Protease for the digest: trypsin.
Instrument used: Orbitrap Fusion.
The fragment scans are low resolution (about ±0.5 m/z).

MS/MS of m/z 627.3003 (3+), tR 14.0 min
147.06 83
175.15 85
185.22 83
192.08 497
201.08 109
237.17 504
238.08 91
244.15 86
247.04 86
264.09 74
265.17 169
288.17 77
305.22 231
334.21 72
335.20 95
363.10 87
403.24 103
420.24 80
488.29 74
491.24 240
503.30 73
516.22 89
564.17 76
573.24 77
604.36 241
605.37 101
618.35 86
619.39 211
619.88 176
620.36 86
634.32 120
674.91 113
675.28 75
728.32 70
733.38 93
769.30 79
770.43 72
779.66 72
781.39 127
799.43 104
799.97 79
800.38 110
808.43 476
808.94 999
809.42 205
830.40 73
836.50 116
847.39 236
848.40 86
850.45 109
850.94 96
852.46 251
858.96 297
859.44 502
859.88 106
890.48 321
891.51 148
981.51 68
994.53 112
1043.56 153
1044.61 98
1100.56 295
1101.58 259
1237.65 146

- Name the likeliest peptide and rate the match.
  YTSYQHGPVNEIADSAK 0.99

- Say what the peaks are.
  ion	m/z
y1	147.06
y3	305.22
y4	420.24
y5	491.24
y6	604.36
y7	733.38
y8	847.39
y10	1043.56
y11	1100.56
y12	1237.65
y12^2+	619.39
y15^2+	808.43
y16^3+	573.24
b2	265.17
y3-NH3	288.17
y4-NH3	403.24
y8-NH3	830.40
y15-H2O^2+	799.43
b2-H2O	247.04
b3-H2O	334.21
a2	237.17
y6 isotope	605.37
y8 isotope	848.40
y10 isotope	1044.61
y11 isotope	1101.58

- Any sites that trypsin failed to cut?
  There are none.

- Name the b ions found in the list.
  b2.

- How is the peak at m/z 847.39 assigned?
  The identity of the m/z 847.39 peak is y8: the last 8 residues (NEIADSAK), charge 1+.